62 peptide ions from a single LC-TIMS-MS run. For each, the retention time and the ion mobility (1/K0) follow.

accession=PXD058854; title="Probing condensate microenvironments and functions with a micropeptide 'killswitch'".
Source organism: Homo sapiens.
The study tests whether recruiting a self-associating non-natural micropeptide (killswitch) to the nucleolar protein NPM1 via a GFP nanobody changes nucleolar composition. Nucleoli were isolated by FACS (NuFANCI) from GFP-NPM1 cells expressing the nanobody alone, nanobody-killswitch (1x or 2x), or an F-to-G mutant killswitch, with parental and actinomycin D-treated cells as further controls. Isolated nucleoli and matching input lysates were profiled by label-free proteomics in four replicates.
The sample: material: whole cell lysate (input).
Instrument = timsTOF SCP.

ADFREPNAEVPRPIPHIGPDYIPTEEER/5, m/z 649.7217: 38.5 min, 1/K0 0.956
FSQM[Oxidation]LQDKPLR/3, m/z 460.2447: 20.1 min, 1/K0 0.794
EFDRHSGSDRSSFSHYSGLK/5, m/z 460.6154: 18.3 min, 1/K0 0.803
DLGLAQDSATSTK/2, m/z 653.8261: 22.1 min, 1/K0 0.964
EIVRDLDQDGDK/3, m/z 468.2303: 18.1 min, 1/K0 0.771
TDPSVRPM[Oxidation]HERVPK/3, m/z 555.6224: 11.7 min, 1/K0 0.818
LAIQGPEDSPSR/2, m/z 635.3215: 22.5 min, 1/K0 0.873
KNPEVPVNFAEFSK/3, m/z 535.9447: 37.3 min, 1/K0 0.849
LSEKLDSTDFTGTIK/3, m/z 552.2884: 31.9 min, 1/K0 0.822
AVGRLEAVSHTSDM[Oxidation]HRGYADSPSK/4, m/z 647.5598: 15.2 min, 1/K0 0.880
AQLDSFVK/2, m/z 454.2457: 27.4 min, 1/K0 0.812
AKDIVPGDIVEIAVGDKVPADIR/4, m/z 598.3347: 47.8 min, 1/K0 0.894
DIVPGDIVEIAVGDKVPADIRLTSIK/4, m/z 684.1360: 56.3 min, 1/K0 0.957
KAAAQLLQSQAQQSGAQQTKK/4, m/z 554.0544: 16.4 min, 1/K0 0.833
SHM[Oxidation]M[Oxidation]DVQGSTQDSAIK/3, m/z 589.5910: 12.9 min, 1/K0 0.812
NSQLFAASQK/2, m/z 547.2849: 20.3 min, 1/K0 0.871
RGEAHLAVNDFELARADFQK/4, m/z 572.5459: 35.6 min, 1/K0 0.910
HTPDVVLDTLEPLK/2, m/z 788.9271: 41.8 min, 1/K0 1.053
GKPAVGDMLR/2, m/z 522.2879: 21.3 min, 1/K0 0.848
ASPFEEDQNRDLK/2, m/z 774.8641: 19.8 min, 1/K0 1.043
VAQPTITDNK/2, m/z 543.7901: 15.8 min, 1/K0 0.860
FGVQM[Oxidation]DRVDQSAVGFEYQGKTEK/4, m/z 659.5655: 29.7 min, 1/K0 0.922
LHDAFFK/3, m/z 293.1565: 23.8 min, 1/K0 0.663
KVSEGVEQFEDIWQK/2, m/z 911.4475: 40.7 min, 1/K0 1.105
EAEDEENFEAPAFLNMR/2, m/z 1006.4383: 46.0 min, 1/K0 1.160
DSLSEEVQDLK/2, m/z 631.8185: 33.4 min, 1/K0 0.939
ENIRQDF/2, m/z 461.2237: 20.8 min, 1/K0 0.791
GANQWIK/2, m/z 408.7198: 20.8 min, 1/K0 0.749
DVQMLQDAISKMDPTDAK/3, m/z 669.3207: 45.5 min, 1/K0 0.899
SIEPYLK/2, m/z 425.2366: 25.3 min, 1/K0 0.813
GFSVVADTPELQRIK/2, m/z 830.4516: 37.4 min, 1/K0 1.128
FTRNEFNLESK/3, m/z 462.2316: 24.3 min, 1/K0 0.749
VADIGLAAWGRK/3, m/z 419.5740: 33.6 min, 1/K0 0.765
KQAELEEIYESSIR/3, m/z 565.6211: 34.6 min, 1/K0 0.827
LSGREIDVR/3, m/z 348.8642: 16.7 min, 1/K0 0.685
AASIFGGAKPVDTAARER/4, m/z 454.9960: 24.5 min, 1/K0 0.810
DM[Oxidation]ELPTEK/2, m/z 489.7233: 15.8 min, 1/K0 0.821
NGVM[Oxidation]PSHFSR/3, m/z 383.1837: 13.5 min, 1/K0 0.709
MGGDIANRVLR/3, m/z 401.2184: 26.4 min, 1/K0 0.735
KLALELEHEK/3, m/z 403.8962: 21.4 min, 1/K0 0.734
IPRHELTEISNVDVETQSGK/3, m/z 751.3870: 27.4 min, 1/K0 0.912
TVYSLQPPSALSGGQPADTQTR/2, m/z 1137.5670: 36.1 min, 1/K0 1.236
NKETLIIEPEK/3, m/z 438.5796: 24.7 min, 1/K0 0.806
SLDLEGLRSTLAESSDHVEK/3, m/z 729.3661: 40.3 min, 1/K0 1.000
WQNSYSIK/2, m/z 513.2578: 22.5 min, 1/K0 0.851
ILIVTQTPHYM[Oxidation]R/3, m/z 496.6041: 28.8 min, 1/K0 0.815
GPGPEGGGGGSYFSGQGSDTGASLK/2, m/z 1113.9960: 27.6 min, 1/K0 1.187
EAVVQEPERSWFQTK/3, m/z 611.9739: 33.0 min, 1/K0 0.839
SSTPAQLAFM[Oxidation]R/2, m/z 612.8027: 28.5 min, 1/K0 0.899
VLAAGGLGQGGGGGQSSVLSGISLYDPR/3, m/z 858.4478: 48.0 min, 1/K0 1.111
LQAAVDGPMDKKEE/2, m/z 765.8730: 18.8 min, 1/K0 1.084
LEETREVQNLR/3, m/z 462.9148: 18.6 min, 1/K0 0.778
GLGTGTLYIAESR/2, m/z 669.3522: 34.6 min, 1/K0 0.983
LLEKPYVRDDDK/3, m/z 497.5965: 16.9 min, 1/K0 0.824
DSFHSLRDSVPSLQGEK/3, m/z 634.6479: 31.2 min, 1/K0 0.871
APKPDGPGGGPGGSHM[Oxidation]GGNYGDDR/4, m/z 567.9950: 12.0 min, 1/K0 0.838
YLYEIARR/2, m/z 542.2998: 23.4 min, 1/K0 0.890
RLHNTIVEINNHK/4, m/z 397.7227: 15.7 min, 1/K0 0.732
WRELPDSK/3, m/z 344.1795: 17.4 min, 1/K0 0.680
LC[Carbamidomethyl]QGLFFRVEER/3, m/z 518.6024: 38.1 min, 1/K0 0.818
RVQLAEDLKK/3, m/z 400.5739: 16.7 min, 1/K0 0.717
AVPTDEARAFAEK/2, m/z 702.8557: 23.7 min, 1/K0 1.006